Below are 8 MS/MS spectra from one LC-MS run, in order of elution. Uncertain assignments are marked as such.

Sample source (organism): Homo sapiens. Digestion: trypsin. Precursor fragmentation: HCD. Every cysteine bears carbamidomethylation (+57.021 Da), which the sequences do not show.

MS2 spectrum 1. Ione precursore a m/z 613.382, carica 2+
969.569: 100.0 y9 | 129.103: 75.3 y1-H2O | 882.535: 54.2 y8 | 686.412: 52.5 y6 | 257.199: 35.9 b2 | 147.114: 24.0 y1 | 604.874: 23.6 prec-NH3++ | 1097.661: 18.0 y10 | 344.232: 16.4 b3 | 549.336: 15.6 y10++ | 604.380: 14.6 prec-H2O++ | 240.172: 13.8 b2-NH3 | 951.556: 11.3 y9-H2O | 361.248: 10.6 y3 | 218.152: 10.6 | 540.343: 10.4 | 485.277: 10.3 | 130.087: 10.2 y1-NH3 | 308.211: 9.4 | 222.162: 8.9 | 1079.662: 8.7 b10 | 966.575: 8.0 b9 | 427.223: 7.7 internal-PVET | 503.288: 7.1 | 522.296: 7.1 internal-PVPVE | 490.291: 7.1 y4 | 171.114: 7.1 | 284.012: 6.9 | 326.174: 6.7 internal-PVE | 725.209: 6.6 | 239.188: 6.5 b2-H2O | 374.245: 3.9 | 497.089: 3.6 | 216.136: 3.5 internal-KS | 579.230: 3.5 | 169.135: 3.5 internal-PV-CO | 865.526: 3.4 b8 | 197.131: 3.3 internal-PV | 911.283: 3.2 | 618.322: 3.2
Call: KKSPVPVETLK 99%
Mods: none | Intensity explained: 85% | Protein's organism: Homo sapiens | Residues the ladder does not order: P4-V5, P6-V7

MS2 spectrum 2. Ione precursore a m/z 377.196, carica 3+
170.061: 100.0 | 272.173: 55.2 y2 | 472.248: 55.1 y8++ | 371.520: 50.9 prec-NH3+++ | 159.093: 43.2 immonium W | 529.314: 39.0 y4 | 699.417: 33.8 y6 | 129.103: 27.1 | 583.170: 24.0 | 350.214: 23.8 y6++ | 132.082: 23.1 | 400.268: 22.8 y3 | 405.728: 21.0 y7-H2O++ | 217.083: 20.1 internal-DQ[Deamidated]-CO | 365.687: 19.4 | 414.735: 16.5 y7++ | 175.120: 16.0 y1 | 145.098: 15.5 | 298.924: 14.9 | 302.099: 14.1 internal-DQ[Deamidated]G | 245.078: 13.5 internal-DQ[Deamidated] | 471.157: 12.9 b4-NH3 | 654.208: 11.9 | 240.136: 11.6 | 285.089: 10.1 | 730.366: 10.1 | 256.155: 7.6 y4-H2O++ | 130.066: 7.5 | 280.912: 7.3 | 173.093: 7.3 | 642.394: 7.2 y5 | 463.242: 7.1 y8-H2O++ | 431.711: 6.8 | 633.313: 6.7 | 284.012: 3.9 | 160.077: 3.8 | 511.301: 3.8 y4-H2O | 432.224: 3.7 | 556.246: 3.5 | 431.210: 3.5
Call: WDQ[Deamidated]GLEKPR 99%
Mods: deamidation on Q3 | Intensity explained: 59% | Protein's organism: Homo sapiens | Residues the ladder does not order: none

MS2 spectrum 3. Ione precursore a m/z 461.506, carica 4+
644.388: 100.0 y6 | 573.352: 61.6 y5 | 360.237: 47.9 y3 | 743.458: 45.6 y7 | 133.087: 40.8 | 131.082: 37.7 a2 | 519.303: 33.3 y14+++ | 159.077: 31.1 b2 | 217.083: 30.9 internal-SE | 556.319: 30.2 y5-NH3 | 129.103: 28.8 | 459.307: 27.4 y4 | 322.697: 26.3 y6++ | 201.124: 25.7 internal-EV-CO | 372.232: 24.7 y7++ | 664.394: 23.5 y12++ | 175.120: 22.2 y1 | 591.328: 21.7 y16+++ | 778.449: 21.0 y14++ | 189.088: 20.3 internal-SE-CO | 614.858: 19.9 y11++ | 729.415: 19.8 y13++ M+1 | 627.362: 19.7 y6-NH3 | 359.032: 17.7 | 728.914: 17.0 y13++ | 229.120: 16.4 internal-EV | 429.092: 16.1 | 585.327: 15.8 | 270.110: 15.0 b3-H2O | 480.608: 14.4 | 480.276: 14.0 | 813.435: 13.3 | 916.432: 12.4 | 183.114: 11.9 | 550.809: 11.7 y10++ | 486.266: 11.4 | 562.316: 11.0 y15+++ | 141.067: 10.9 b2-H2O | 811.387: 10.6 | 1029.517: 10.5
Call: ASEVEVKN[Deamidated]EIVANVGKR 99%
Mods: deamidation on N8 | Intensity explained: 78% | Protein's organism: Homo sapiens | Residues the ladder does not order: N8-I10, G15-K16

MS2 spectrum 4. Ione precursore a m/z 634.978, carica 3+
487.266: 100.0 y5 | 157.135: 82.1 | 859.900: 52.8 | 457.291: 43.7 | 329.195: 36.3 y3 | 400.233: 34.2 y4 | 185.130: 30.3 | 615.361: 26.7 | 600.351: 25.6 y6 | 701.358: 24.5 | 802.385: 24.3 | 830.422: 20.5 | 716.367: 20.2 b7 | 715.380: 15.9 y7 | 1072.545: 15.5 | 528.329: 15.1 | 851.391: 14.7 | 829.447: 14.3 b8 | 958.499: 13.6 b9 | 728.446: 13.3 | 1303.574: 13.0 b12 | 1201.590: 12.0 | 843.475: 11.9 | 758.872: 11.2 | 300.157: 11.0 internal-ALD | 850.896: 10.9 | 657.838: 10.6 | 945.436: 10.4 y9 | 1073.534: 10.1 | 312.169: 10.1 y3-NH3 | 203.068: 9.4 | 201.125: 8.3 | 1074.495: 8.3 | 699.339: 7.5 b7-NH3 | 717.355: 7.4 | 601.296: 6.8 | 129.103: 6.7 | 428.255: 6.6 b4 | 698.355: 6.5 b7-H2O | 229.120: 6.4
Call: KALDSNSLEN[Deamidated]DDLSAPGR 99%
Mods: deamidation on N10 | Intensity explained: 40% | Protein's organism: Homo sapiens | Residues the ladder does not order: K1-D4, S5-S7, N10-D11, P16-R18

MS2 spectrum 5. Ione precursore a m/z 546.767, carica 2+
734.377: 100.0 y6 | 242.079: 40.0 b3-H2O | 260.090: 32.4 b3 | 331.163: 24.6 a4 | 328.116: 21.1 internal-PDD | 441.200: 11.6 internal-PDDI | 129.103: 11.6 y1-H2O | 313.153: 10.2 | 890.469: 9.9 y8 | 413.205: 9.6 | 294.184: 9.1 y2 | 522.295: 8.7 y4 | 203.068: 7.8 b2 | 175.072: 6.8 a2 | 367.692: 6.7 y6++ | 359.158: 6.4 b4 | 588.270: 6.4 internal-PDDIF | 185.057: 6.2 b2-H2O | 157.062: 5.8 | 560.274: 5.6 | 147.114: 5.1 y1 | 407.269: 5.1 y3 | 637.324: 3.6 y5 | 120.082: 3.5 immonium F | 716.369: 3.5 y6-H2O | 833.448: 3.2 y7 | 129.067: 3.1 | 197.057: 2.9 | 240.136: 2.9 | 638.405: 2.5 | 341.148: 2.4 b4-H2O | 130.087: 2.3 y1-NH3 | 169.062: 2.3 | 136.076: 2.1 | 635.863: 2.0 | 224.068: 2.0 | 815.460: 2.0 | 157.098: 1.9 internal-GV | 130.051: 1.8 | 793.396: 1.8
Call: N[Deamidated]SGVPDDIFK 99%
Mods: deamidation on N1 | Intensity explained: 86% | Protein's organism: Homo sapiens | Residues the ladder does not order: N1-S2

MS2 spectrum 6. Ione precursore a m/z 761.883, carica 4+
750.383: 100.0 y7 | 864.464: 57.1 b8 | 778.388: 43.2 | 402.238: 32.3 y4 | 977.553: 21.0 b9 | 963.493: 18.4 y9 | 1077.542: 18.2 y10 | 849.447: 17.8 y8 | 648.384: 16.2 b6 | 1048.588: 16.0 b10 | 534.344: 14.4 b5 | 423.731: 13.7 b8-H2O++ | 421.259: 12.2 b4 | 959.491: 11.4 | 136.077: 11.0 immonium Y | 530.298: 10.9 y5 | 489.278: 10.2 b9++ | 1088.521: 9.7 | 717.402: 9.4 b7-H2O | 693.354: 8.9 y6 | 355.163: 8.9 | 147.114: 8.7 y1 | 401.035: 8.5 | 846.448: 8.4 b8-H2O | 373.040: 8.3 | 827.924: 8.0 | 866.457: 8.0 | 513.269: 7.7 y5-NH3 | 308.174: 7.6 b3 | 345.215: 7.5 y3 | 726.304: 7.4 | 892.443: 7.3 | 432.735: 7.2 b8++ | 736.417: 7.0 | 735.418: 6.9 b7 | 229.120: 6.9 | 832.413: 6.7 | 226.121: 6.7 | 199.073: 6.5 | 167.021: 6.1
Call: HGIILNSEIATN[Deamidated]GETSDTLNNVGYQGPTK 75%; alternatively HGIILNSEIATNGETSDTLNNVGYQGPTK via the M+1 peak 25%
Protein's organism: Homo sapiens

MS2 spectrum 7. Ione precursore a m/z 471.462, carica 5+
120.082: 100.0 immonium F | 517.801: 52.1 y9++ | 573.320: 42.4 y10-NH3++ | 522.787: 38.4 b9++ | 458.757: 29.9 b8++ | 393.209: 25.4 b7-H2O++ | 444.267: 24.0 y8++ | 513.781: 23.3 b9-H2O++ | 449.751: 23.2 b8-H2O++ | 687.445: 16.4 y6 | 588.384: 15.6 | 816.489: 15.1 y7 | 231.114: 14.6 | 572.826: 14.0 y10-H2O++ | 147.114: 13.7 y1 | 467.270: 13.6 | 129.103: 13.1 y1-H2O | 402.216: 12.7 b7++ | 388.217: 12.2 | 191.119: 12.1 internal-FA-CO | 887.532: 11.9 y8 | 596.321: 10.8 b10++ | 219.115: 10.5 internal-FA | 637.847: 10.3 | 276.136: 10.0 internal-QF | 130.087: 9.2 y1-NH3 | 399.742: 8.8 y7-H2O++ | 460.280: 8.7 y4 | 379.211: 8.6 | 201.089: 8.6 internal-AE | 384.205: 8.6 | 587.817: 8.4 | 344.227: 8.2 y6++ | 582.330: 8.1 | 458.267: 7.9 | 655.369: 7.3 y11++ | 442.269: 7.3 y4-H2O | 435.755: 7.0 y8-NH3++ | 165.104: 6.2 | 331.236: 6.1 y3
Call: EKHAHSILQFQFAEVKEALK 99%
Mods: none | Intensity explained: 83% | Protein's organism: Homo sapiens | Residues the ladder does not order: E1-I7, V15-K16, A18-L19

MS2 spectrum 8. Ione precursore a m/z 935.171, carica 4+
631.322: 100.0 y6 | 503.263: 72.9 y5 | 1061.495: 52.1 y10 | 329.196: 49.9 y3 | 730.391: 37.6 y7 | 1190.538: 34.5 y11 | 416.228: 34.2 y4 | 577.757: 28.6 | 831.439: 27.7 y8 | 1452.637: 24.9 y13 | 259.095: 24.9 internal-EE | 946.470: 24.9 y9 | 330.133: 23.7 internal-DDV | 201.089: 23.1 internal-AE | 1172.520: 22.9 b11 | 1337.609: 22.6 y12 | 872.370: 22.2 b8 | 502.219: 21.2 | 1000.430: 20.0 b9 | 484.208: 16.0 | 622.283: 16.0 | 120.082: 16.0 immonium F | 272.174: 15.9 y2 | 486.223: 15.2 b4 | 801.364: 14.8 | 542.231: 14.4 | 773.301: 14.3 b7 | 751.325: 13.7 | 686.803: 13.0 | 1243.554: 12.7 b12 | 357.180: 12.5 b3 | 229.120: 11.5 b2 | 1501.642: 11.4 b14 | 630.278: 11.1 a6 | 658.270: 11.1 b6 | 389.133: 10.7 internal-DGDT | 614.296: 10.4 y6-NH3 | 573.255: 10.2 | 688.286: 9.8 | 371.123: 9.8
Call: LDQEGDDVQTAAEEVLADGDTLDFEDDTVQSSGPR 99%
Mods: none | Intensity explained: 82% | Protein's organism: Homo sapiens | Residues the ladder does not order: L1-D2, G5-D6, T10-A11, V15-L22, P34-R35